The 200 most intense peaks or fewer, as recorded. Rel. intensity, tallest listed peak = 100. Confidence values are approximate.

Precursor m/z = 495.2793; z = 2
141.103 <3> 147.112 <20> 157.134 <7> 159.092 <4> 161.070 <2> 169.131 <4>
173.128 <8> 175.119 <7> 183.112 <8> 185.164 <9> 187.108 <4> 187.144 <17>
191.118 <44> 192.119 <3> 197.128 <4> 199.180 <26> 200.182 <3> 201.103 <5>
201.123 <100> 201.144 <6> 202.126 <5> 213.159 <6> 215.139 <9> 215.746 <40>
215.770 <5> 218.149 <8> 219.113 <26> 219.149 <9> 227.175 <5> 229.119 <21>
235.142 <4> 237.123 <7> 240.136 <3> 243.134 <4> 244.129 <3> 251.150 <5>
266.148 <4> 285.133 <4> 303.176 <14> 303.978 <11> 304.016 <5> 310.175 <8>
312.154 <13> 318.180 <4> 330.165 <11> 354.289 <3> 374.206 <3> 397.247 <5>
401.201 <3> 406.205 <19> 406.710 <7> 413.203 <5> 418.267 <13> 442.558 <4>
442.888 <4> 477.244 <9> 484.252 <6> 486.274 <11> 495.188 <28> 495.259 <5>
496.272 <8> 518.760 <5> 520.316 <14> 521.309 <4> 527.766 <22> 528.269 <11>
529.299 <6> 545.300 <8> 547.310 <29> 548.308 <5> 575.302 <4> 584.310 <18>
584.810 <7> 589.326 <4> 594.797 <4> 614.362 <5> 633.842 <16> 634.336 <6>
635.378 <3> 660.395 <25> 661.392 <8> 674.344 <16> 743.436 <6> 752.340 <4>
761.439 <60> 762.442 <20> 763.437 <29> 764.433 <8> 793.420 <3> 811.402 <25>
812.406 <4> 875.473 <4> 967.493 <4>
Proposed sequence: DLTIESLAK (firm)
Modified residues: none; Elemental formula: C43H76N10O16; Theoretical neutral mass: 988.5441 Da; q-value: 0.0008; Source protein: 25/26-hydroxycholesterol 7alpha-hydroxylase (CYP7B1, E1BAX6); Location: 252-260; Measured neutral mass: 988.544 Da
Interpreted peaks:
| m/z | ion |
|---|---|
| 147.112 | y1 |
| 201.123 | a2 |
| 202.126 | a2 isotope |
| 218.149 | y2 |
| 229.119 | b2 |
| 312.154 | b3-H2O |
| 330.165 | b3 |
| 401.201 | int. ESLA |
| 418.267 | y4 |
| 486.274 | precursor-H2O++ |
| 529.299 | y5-H2O |
| 547.310 | y5 |
| 660.395 | y6 |
| 743.436 | y7-H2O |
| 761.439 | y7 |
| 762.442 | y7 isotope |
Probable co-eluting peptide: AFVLSGVHELEQR (3+), giving y1 175.119, b2 219.113, y2 303.176, b3 318.180, y5 674.344, y6 811.402, y8 967.493

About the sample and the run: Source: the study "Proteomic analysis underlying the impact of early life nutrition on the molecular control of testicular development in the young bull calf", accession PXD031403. Derived from Bos taurus. The sample: material: testes parenchyma. The proteins had been digested by trypsin. Setup: Q Exactive, HCD.